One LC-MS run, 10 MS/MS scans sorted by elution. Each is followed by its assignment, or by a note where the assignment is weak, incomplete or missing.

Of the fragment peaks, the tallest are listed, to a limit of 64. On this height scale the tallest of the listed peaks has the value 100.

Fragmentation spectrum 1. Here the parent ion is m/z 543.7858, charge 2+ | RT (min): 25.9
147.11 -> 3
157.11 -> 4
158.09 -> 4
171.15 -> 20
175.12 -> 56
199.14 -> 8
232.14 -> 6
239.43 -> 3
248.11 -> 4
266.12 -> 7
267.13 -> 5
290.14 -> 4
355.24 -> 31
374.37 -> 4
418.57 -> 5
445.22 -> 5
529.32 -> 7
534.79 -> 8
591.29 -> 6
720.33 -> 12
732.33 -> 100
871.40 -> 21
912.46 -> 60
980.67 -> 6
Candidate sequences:
1. VVRPSGSNDR (moderate, 75%)
Peak annotations:
175.12: y1
290.14: y2
732.33: y7
199.14: b2
355.24: b3
912.46: b9
157.11: y1-H2O
158.09: y1-NH3
871.40: y8-NH3
171.15: a2
534.79: prec-H2O^2+

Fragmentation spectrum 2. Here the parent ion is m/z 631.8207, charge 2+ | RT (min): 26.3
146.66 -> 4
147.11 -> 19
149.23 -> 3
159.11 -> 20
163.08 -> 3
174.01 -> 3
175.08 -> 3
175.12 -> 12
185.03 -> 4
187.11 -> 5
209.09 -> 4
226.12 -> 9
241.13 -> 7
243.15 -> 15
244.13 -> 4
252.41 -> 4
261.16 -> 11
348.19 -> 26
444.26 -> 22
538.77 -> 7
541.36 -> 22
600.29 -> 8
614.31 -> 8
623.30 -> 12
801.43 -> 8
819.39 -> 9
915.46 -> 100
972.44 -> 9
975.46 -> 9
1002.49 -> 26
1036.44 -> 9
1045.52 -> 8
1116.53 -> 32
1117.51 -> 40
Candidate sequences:
1. SVTRPSTADSNK (strong, 85%)
PTMs: none | Bonds covered: 5 of 11
Peak annotations:
147.11: y1
261.16: y2
348.19: y3
819.39: y8
538.77: y10^2+
187.11: b2
444.26: b4
915.46: b9
1002.49: b10
1116.53: b11
244.13: y2-NH3
159.11: a2
623.30: prec-NH3^2+

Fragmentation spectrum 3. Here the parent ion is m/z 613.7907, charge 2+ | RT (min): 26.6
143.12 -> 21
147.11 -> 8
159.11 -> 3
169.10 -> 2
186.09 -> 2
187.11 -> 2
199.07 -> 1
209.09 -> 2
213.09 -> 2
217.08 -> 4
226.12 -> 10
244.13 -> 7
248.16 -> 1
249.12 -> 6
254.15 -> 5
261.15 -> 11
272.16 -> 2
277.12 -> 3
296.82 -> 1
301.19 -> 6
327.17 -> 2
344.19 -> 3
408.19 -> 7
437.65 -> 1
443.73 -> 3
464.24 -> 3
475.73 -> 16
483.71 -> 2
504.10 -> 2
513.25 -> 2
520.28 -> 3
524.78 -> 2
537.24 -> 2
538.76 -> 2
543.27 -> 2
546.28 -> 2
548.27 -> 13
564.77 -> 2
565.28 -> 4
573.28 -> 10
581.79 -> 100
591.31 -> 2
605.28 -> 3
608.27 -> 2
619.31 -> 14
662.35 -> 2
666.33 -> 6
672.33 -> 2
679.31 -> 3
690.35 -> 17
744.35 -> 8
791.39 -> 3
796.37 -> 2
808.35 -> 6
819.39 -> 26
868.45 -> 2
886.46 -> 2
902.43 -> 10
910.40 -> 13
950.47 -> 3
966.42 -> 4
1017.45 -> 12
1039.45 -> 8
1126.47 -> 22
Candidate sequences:
1. FEK[Methyl]EAAEM[Oxidation]NK (strong, 90%)
PTMs: methylation on K3 and oxidation on M8 | Bonds covered: 8 of 9
Peak annotations:
147.11: y1
261.15: y2
408.19: y3
537.24: y4
608.27: y5
679.31: y6
808.35: y7
950.47: y8
475.73: y8^2+
277.12: b2
548.27: b4
619.31: b5
690.35: b6
819.39: b7
966.42: b8
483.71: b8^2+
244.13: y2-NH3
344.19: y3-CH4SO
744.35: y7-CH4SO
443.73: y8-CH4SO^2+
672.33: b6-H2O
902.43: b8-CH4SO
249.12: a2
591.31: a5
662.35: a6
581.79: prec-CH4SO^2+
605.28: prec-NH3^2+

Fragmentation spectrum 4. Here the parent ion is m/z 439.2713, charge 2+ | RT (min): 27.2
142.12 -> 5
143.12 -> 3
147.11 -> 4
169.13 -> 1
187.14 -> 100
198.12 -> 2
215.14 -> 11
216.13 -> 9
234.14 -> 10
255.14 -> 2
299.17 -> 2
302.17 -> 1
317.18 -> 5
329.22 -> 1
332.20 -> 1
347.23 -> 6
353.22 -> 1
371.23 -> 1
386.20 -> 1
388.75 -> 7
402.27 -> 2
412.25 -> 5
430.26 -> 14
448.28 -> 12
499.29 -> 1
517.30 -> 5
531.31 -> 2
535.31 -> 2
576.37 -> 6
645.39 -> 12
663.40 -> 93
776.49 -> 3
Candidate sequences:
1. TLKSLTSK (very strong, 98%)
PTMs: none | Bonds covered: 6 of 7
Peak annotations:
147.11: y1
234.14: y2
448.28: y4
535.31: y5
663.40: y6
332.20: y6^2+
776.49: y7
388.75: y7^2+
215.14: b2
430.26: b4
216.13: y2-H2O
317.18: y3-H2O
517.30: y5-H2O
645.39: y6-H2O
412.25: b4-H2O
187.14: a2
402.27: a4
302.17: int. SLT
329.22: int. LKS

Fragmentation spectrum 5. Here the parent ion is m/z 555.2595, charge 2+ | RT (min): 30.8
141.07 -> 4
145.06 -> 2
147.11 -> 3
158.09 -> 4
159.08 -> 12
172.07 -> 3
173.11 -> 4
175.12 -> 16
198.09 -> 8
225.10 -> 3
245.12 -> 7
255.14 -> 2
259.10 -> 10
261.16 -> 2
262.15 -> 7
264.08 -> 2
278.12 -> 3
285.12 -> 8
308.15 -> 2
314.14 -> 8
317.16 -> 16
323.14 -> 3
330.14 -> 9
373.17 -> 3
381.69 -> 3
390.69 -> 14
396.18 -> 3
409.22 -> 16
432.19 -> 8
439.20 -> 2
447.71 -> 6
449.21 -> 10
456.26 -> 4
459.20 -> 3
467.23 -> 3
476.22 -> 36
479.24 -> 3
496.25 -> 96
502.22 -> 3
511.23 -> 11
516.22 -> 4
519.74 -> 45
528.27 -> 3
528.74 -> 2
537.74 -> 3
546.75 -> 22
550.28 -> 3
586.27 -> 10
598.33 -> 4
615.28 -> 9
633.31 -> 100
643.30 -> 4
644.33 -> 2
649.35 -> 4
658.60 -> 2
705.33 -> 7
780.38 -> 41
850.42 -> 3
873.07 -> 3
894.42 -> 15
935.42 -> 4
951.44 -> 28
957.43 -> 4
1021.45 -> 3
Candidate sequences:
1. ASGNFHSFSR (very strong, 99%)
PTMs: none | Bonds covered: 9 of 9 | Taxon: Arabidopsis thaliana
Peak annotations:
175.12: y1
262.15: y2
409.22: y3
496.25: y4
633.31: y5
317.16: y5^2+
780.38: y6
390.69: y6^2+
894.42: y7
447.71: y7^2+
951.44: y8
476.22: y8^2+
519.74: y9^2+
159.08: b2
330.14: b4
158.09: y1-NH3
245.12: y2-NH3
308.15: y5-H2O^2+
381.69: y6-H2O^2+
439.20: y7-NH3^2+
1021.45: y9-NH3
511.23: y9-NH3^2+
141.07: b2-H2O
198.09: b3-H2O
459.20: b5-H2O
546.75: prec-NH3^2+
145.06: int. SG
172.07: int. GN
225.10: int. HS
259.10: int. SGN

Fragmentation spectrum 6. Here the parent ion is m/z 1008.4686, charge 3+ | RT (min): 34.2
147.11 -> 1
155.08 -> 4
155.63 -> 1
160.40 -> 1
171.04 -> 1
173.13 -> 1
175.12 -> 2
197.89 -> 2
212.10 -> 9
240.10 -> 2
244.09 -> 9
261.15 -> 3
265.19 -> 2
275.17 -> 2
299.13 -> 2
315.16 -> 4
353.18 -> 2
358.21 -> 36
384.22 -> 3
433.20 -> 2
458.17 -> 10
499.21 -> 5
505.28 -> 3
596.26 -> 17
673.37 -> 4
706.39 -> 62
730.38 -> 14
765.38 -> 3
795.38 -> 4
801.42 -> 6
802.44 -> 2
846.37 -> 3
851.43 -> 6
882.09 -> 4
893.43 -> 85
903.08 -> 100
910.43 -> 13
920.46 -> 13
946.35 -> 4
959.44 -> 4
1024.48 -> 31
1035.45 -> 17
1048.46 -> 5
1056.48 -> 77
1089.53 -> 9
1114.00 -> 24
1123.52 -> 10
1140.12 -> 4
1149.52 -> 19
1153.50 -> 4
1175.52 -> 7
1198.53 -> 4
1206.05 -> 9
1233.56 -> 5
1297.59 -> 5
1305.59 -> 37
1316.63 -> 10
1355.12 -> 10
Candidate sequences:
1. ISGGPPTNADPAM[Oxidation]GQTGHGTYGHAGPAFPNK isolated at M+2 (strong, 85%)
PTMs: oxidation on M13 | Bonds covered: 13 of 30
Peak annotations:
147.11: y1
261.15: y2
358.21: y3
505.28: y4
673.37: y6
730.38: y7
801.42: y8
1316.63: y13
1056.48: y21^2+
1114.00: y22^2+
1149.52: y23^2+
1305.59: y26^2+
315.16: b4
910.43: b10
1024.48: y21-CH4SO^2+
173.13: a2
212.10: int. GGP
299.13: int. SGGP
353.18: int. GPPT
499.21: int. PTNAD
596.26: int. PPTNAD

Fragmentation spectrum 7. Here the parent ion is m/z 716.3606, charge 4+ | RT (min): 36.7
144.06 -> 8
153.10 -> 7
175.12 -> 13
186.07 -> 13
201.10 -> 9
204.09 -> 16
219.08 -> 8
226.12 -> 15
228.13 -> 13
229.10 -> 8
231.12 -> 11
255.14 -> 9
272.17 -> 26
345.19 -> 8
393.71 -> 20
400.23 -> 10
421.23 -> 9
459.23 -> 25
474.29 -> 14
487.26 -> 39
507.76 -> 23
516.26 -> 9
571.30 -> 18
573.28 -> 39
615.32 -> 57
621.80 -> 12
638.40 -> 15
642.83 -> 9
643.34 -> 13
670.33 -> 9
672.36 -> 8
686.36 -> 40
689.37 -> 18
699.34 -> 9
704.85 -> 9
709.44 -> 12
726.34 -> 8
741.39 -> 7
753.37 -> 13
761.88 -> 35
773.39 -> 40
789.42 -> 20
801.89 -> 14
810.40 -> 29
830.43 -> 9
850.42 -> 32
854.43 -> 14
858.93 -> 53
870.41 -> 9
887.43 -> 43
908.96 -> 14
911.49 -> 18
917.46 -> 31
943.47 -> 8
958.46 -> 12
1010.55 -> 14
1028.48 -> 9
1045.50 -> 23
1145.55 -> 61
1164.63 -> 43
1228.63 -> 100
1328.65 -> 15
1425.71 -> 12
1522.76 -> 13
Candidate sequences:
1. KHPTPQPMPMPPPPPSVSANSAQSQPR isolated at M+1 (very strong, 99%)
PTMs: none | Bonds covered: 19 of 26
Peak annotations:
175.12: y1
272.17: y2
400.23: y3
487.26: y4
615.32: y5
686.36: y6
773.39: y7
887.43: y8
958.46: y9
1045.50: y10
1328.65: y13
1425.71: y14
1522.76: y15
761.88: y15^2+
810.40: y16^2+
858.93: y17^2+
689.37: b6
345.19: b6^2+
393.71: b7^2+
917.46: b8
459.23: b8^2+
507.76: b9^2+
1145.55: b10
573.28: b10^2+
621.80: b11^2+
670.33: b12^2+
908.96: b17^2+
255.14: y2-NH3
870.41: y8-NH3
1028.48: y10-NH3
753.37: y15-NH3^2+
801.89: y16-NH3^2+
850.42: b16-H2O^2+
943.47: b18-H2O^2+
201.10: int. PM-CO
226.12: int. PQ
229.10: int. PM

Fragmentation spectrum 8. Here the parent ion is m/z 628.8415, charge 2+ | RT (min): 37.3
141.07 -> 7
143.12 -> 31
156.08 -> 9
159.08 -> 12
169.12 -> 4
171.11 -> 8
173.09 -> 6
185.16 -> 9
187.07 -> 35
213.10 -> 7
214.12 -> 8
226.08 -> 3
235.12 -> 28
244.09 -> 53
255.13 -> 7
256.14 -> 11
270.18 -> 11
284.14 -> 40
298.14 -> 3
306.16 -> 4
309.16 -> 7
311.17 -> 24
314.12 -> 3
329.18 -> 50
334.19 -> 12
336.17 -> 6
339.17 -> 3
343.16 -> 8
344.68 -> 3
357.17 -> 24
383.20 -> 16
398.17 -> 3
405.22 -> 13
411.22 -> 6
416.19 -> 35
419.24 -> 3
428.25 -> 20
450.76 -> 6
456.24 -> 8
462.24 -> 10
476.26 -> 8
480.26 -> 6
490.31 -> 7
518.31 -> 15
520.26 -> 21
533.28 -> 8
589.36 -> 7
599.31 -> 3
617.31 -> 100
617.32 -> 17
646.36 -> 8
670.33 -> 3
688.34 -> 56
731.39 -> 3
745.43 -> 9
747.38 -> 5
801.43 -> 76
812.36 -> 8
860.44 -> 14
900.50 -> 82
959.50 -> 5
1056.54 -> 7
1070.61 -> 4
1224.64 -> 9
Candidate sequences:
1. GEGIVIAPHVAGH (very strong, 99%)
PTMs: none | Bonds covered: 11 of 12
Peak annotations:
156.08: y1
213.10: y2
284.14: y3
383.20: y4
520.26: y5
617.32: y6
309.16: y6^2+
688.34: y7
344.68: y7^2+
801.43: y8
900.50: y9
450.76: y9^2+
1070.61: y11
187.07: b2
244.09: b3
357.17: b4
456.24: b5
226.08: b3-H2O
339.17: b4-H2O
159.08: a2
329.18: a4
428.25: a5
143.12: int. GI-CO
171.11: int. GI
235.12: int. PH
270.18: int. GIV
306.16: int. APH
334.19: int. PHV
405.22: int. APHV
419.24: int. IAPH
462.24: int. PHVAG

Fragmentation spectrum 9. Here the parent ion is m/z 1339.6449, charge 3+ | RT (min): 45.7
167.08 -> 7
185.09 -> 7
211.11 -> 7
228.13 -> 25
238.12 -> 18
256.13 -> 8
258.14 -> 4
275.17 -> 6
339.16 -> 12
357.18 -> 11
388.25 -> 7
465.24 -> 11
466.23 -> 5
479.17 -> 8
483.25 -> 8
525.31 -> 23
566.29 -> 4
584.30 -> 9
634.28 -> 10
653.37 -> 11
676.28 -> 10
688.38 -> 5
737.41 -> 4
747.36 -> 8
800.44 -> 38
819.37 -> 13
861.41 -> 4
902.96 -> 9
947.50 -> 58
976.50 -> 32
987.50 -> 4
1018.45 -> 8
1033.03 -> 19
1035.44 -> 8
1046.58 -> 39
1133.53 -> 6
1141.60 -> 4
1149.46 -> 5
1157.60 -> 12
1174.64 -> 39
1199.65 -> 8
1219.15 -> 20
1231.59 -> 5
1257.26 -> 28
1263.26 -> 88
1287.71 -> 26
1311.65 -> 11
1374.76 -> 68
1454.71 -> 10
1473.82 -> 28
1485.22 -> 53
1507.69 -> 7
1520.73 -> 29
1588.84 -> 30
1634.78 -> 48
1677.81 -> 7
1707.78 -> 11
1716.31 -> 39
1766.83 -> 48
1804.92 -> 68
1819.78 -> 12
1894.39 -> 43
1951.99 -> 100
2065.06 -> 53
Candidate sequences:
1. LNPSATYNNASEMNAGSDIIFTDDVSLQVFFQHLQK isolated at M+2 (very strong, 99%)
PTMs: none | Bonds covered: 24 of 35
Peak annotations:
275.17: y2
388.25: y3
525.31: y4
653.37: y5
800.44: y6
947.50: y7
1046.58: y8
1174.64: y9
1287.71: y10
1374.76: y11
1473.82: y12
737.41: y12^2+
1588.84: y13
1804.92: y15
902.96: y15^2+
1951.99: y16
976.50: y16^2+
2065.06: y17
1033.03: y17^2+
1311.65: y23^2+
1485.22: y26^2+
1520.73: y27^2+
1634.78: y29^2+
1716.31: y30^2+
1766.83: y31^2+
1894.39: y34^2+
1263.26: y34^3+
228.13: b2
483.25: b5
584.30: b6
747.36: b7
861.41: b8
1133.53: b11
258.14: y2-NH3
1157.60: y9-NH3
1707.78: y30-NH3^2+
211.11: b2-NH3
465.24: b5-H2O
466.23: b5-NH3
566.29: b6-H2O
167.08: int. PS-H2O
185.09: int. PS
238.12: int. PSA-H2O
256.13: int. PSA
357.18: int. PSAT
479.17: int. FTDD
634.28: int. PSATYN

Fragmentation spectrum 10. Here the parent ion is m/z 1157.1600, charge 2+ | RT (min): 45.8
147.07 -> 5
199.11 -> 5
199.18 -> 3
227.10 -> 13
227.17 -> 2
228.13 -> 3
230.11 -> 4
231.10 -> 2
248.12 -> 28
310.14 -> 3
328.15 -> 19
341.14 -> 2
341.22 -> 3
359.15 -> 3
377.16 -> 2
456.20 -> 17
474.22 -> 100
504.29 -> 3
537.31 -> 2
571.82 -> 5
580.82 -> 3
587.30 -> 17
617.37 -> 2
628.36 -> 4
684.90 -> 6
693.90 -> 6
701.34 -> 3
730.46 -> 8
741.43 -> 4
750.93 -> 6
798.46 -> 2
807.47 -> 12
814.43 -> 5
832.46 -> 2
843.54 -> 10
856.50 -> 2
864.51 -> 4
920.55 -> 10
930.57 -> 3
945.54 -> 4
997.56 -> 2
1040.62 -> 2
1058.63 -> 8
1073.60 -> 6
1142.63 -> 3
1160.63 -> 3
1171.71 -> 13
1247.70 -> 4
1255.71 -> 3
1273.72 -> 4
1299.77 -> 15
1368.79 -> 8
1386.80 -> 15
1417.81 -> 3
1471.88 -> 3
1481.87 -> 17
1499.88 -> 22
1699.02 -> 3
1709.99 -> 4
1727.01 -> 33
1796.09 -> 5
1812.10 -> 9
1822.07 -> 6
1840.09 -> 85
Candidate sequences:
1. ILPVGIHISQLQSILNLPETQ (very strong, 98%)
PTMs: none | Bonds covered: 15 of 20 | Taxon: Arabidopsis thaliana
Peak annotations:
147.07: y1
248.12: y2
377.16: y3
474.22: y4
587.30: y5
701.34: y6
814.43: y7
227.17: b2
730.46: b7
843.54: b8
930.57: b9
1058.63: b10
1171.71: b11
1299.77: b12
1386.80: b13
693.90: b13^2+
1499.88: b14
1727.01: b16
1840.09: b17
920.55: b17^2+
230.11: y2-H2O
231.10: y2-NH3
359.15: y3-H2O
456.20: y4-H2O
1040.62: b10-H2O
1368.79: b13-H2O
684.90: b13-H2O^2+
1481.87: b14-H2O
741.43: b14-H2O^2+
1709.99: b16-NH3
1822.07: b17-H2O
199.18: a2
1471.88: a14
1699.02: a16
1812.10: a17
199.11: int. PE-CO
227.10: int. PE
228.13: int. LN
310.14: int. PET-H2O
328.15: int. PET
341.22: int. ILN
504.29: int. PVGIH
617.37: int. PVGIHI

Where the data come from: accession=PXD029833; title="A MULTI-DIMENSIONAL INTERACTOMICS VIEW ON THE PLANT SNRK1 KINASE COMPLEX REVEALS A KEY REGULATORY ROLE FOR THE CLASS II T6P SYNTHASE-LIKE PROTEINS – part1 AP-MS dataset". In terms of species, the sample is from Arabidopsis thaliana. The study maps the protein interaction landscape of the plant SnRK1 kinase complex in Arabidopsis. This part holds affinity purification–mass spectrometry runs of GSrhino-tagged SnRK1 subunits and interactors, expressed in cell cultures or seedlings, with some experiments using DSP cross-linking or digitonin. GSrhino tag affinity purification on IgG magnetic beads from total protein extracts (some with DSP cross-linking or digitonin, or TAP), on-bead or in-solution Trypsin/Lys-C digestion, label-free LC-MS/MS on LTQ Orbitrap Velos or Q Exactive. Enzyme used for proteolysis: trypsin.